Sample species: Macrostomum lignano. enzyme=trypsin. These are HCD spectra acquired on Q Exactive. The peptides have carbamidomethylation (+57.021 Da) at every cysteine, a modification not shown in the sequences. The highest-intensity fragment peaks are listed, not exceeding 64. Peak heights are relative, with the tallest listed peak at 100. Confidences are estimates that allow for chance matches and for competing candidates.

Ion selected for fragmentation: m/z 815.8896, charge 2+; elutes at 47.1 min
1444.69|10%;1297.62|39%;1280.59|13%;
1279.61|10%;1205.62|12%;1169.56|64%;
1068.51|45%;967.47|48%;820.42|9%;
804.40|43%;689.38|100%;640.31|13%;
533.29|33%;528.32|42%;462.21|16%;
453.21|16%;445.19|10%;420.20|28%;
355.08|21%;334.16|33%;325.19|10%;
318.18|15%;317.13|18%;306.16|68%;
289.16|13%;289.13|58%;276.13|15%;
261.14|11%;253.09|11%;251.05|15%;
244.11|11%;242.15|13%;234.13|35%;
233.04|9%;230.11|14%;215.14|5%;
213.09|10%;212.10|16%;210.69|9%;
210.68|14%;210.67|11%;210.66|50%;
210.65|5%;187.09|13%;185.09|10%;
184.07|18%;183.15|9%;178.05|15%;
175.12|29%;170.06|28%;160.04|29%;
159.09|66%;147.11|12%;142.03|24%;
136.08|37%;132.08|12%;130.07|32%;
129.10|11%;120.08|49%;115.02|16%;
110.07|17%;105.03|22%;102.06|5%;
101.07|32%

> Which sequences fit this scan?
WFQTTYDGVIMNR
Certainty: 99%

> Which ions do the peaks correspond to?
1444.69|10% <y12>;1297.62|39% <y11>;1280.59|13% <y11-NH3>;
1279.61|10% <y11-H2O>;1205.62|12% <none>;1169.56|64% <y10>;
1068.51|45% <y9>;967.47|48% <y8>;820.42|9% <none>;
804.40|43% <y7>;689.38|100% <y6>;640.31|13% <y11-H2O^2+>;
533.29|33% <y4>;528.32|42% <none>;462.21|16% <b3>;
453.21|16% <none>;445.19|10% <b3-NH3>;420.20|28% <y3>;
355.08|21% <none>;334.16|33% <b2>;325.19|10% <none>;
318.18|15% <none>;317.13|18% <none>;306.16|68% <a2>;
289.16|13% <y2>;289.13|58% <none>;276.13|15% <int FQ>;
261.14|11% <none>;253.09|11% <none>;251.05|15% <none>;
244.11|11% <none>;242.15|13% <none>;234.13|35% <none>;
233.04|9% <none>;230.11|14% <int QT>;215.14|5% <none>;
213.09|10% <none>;212.10|16% <int QT-H2O>;210.69|9% <none>;
210.68|14% <none>;210.67|11% <none>;210.66|50% <none>;
210.65|5% <none>;187.09|13% <none>;185.09|10% <none>;
184.07|18% <none>;183.15|9% <none>;178.05|15% <none>;
175.12|29% <y1>;170.06|28% <none>;160.04|29% <none>;
159.09|66% <imm. W>;147.11|12% <none>;142.03|24% <none>;
136.08|37% <imm. Y>;132.08|12% <none>;130.07|32% <none>;
129.10|11% <none>;120.08|49% <imm. F>;115.02|16% <none>;
110.07|17% <none>;105.03|22% <none>;102.06|5% <none>;
101.07|32% <imm. Q>

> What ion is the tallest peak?
The ion observed at m/z 689.38 is y6. It represents the last 6 residues (GVIMNR), charge 1+.

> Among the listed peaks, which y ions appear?
y1, y2, y3, y4, y6, y7, y8, y9, y10, y11 and y12.